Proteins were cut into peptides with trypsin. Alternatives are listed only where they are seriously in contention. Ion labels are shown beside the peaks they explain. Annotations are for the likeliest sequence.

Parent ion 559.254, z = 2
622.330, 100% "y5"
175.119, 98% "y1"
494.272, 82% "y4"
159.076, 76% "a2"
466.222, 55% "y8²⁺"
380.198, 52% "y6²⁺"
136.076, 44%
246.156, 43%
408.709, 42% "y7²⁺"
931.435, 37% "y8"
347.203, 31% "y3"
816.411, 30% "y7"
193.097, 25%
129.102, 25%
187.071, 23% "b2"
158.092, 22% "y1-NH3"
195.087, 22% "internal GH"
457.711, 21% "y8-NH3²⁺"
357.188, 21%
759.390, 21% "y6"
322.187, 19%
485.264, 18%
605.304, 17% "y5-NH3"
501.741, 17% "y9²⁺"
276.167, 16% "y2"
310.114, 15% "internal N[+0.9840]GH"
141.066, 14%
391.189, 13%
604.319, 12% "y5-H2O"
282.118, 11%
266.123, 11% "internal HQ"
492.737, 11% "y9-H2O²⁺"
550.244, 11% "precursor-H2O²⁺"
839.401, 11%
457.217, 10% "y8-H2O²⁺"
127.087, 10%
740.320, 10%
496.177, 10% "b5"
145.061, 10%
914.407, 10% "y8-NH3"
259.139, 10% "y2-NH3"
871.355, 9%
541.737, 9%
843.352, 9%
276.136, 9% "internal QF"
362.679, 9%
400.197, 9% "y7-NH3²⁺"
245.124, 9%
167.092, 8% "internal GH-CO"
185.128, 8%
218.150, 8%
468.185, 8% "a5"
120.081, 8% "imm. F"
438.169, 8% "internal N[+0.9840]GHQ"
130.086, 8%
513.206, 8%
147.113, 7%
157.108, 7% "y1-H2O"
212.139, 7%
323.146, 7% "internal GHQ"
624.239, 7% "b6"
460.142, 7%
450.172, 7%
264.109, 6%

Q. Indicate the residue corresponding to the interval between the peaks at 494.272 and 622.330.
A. The difference is 128.058, which corresponds to glutamine (Q), residue mass 128.059.

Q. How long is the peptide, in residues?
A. Residues: 10.

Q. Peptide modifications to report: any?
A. Yes, the peptide carries deamidation on N3.

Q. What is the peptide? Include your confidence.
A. DAN[+0.9840]GHQFATR [almost certain]

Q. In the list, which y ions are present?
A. y1, y2, y3, y4, y5, y6, y7, y8 and y9.

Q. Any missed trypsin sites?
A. Zero.